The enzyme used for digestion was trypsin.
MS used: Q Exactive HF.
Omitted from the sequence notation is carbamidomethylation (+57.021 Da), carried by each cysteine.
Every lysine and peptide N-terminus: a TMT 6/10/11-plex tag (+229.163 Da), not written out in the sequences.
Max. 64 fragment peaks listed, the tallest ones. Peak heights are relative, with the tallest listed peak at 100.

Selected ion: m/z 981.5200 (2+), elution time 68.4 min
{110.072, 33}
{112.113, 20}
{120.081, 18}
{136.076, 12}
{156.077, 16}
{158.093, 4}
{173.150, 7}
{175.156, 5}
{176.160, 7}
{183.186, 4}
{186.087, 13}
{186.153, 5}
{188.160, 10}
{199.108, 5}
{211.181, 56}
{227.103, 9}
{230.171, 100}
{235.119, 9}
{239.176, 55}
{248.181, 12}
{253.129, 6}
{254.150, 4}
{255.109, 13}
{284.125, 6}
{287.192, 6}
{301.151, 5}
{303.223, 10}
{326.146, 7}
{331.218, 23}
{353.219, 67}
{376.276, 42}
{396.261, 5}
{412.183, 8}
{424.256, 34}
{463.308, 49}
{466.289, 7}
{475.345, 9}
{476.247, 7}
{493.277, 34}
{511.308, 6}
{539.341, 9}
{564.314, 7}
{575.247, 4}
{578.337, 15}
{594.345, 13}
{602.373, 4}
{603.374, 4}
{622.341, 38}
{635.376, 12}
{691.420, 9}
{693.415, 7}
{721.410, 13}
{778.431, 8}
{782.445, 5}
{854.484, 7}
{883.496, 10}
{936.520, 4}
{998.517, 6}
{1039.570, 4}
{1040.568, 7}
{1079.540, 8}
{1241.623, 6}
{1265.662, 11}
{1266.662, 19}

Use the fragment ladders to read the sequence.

Precursor m/z 981.5200 at 2+ works out to 1961.025 Da neutral mass.

y ladder as read from the C-terminus, with water plus a proton (19.018) as the base:
y1 376.276: +357.258 = K(+229.16)
y2 475.345: +99.069 = V
y3 635.376: +160.031 = C(+57.02)
y4 782.445: +147.069 = F
y5 883.496: +101.051 = T
y6 998.517: +115.021 = D
y8 1241.623: +243.106 = perhaps G + W (order unknown)
From the last y ion to the whole peptide (MH+): 720.41 = a gap (residues unknown)

b series, N-terminal end first, starting from the mass of a proton (1.007):
b1 331.218: +330.211 = T with the terminal +229.16
b3 622.341: +291.123 = perhaps Q + Y (order unknown)
b4 721.410: +99.069 = V
b5 778.431: +57.021 = G
b7 1079.540: +301.109 = perhaps D + W (order unknown)

Between the cleavages of b 778.431 and y 998.517, by the precursor mass: 186.09 = W

These singly charged ions give only part of the sequence: T[291.123]VGWDTFCVK.

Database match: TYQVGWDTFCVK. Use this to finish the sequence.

- YQ: calculated 291.122, observed 291.123
Its calculated mass is 1961.012 Da, and the precursor gives 1961.025.

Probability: 99%
Peak annotations:
120.081,F immonium
136.076,Y immonium
230.171,cleaved tag
303.223,a(1)
331.218,b(1)
376.276,y(1)
466.289,a(2)
475.345,y(2)
594.345,a(3)
622.341,b(3)
635.376,y(3)
693.415,a(4)
721.410,b(4)
778.431,b(5)
782.445,y(4)
883.496,y(5)
998.517,y(6)
1079.540,b(7)
1241.623,y(8)